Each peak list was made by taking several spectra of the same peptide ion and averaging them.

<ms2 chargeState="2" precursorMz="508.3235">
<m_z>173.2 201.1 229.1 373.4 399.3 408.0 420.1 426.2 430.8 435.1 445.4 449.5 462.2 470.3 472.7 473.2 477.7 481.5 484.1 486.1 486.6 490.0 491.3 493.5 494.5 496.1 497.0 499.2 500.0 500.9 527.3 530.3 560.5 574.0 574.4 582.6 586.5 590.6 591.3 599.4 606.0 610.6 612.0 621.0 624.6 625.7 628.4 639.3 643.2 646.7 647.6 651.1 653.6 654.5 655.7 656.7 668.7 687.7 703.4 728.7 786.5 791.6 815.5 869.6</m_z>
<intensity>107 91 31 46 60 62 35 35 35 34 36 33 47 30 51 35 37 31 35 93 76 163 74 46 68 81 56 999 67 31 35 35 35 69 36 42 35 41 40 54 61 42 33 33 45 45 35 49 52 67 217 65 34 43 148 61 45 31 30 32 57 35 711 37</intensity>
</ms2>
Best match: SLSEIILLK
Confidence: firm
Formula: C47H86N10O14; Calculated mass: 1014.6325 Da; Share of listed intensity explained: 43%; Bond coverage: 5 of 8
Peak identities: a2 = 173.2; b2 = 201.1; y4 = 486.1; parent-H2O^2 = 499.2; b5 = 530.3; y5 = 599.4; b6 = 643.2; y7 = 815.5; b8 = 869.6

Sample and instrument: Source organism: Schizosaccharomyces pombe. Dissociation method: CID. MS2 resolution: low (0.5 m/z tolerance).